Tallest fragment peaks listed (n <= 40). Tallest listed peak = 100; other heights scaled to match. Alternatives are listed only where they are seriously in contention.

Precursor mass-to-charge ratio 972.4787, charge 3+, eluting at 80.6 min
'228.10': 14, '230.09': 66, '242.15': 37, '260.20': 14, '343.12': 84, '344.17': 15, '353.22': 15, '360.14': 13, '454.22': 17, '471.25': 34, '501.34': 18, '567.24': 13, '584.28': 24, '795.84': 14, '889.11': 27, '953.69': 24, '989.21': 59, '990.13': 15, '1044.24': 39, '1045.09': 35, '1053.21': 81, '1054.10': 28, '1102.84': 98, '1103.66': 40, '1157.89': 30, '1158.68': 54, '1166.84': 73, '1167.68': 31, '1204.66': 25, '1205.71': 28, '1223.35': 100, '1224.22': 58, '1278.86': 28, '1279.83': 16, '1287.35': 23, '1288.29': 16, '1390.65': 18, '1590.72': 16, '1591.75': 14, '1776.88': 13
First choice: NDLQLQVQAEADSLADAEERCDQLIK - 99%
Calculated monoisotopic mass: 2914.3978 Da; Matched intensity: 69%; Neutral mass: 2914.414 Da; Residues the ladder does not order: N1-D2, A11-D12, S13-L14, A15-D16, A17-R20, C21-D22, Q23-L24, I25-K26
What each peak is: b2 at 230.09 | y2-H2O at 242.15 | y2 at 260.20 | b3 at 343.12 | y6++ at 360.14 | b4-NH3 at 454.22 | b4 at 471.25 | y4 at 501.34 | b5-NH3 or y9++ at 567.24 | b5 at 584.28 | y14++ at 795.84 | y16++ at 889.11 | y17++ at 953.69 | y18++ at 989.21 | y19-H2O++ at 1044.24 | y19++ at 1053.21 | y20++ at 1102.84 | y21++ at 1166.84 | y10 at 1204.66 | y22++ at 1223.35 | y23++ at 1287.35 | y12 at 1390.65 | y14 at 1590.72 | y14 isotope at 1591.75 | y16 at 1776.88

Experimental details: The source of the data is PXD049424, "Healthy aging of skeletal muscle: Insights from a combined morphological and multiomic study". In terms of species, the sample is from Homo sapiens. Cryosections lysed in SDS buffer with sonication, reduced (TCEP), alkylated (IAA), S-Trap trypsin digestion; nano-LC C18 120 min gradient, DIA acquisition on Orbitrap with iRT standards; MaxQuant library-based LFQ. Conditions of this sample: material: skeletal muscle biopsy; clinical group: healthy (no neuromuscular disorder); extract: whole tissue protein lysate, tryptic digest. Peptides were generated by digestion with trypsin. MS instrument: Orbitrap Fusion Lumos | fragmentation: HCD. The fragment scans are low resolution (about ±0.5 m/z).